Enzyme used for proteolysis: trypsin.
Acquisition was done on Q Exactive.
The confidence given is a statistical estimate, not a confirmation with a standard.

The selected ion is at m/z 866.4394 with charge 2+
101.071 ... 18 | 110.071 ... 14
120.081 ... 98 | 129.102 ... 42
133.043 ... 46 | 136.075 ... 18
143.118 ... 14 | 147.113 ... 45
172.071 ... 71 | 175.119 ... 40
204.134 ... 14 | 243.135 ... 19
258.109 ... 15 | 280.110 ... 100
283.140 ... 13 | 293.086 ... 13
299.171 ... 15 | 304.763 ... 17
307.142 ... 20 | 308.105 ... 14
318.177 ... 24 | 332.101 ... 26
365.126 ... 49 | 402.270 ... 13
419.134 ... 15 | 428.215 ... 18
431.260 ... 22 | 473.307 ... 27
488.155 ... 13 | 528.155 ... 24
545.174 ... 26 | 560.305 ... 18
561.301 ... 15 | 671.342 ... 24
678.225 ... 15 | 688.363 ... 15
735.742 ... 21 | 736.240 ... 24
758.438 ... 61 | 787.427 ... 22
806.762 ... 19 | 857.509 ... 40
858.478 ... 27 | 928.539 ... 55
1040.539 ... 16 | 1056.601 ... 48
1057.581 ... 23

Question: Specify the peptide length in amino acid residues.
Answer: Number of residues: 17.

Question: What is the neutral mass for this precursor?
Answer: Take the m/z, subtract 1.00728, multiply what remains by 2, and you get 1730.864 Da.

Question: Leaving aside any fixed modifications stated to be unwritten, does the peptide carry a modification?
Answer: Yes, this peptide carries carbamylation on the N-terminus and carbamidomethylation on C2.

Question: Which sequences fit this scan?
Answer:
1. [+43.0058]-QC[+57.0215]SSGLQAVADVAAAIK (confidence 0.90)

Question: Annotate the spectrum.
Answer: 147.113 y1, 402.270 y4, 473.307 y5, 758.438 y8, 857.509 y9, 928.539 y10, 1056.601 y11, 172.071 b1, 332.101 b2, 419.134 b3, 129.102 y1-H2O, 488.155 b4-H2O, 545.174 b5-H2O, 299.171 int(GLQ), 101.071 imm(Q), 133.043 imm(C(cam))

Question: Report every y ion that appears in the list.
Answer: y1, y4, y5, y8, y9, y10 and y11.

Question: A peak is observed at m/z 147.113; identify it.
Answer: It is y1 at m/z 147.113: the last residue (K), charge 1+.

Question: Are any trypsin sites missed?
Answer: None present.

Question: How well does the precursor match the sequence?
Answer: Error in ppm: +1.2 (calculated m/z 866.4383).